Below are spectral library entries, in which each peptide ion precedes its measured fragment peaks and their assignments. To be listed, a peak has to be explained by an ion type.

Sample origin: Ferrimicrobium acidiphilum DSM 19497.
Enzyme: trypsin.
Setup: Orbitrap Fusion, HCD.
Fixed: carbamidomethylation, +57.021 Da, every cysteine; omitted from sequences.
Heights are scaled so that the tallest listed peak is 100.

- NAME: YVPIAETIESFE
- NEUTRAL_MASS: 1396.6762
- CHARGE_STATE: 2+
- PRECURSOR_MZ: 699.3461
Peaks
* (887.493) 14 <b8>
* (673.354) 31 <b6>
* (625.356) 36 <int PIAETI>
* (512.273) 44 <int PIAET>
* (511.203) 18 <y4>
* (411.225) 85 <int PIAE>
* (382.162) 14 <y3>
* (360.193) 13 <b3>
* (295.129) 100 <y2>
* (282.182) 30 <int PIA>
* (263.141) 33 <b2>
* (235.144) 90 <a2>
* (148.060) 88 <y1>
* (136.076) 35 <immonium Y>
* (130.050) 14 <y1-H2O>
$$$$
Probability: 0.99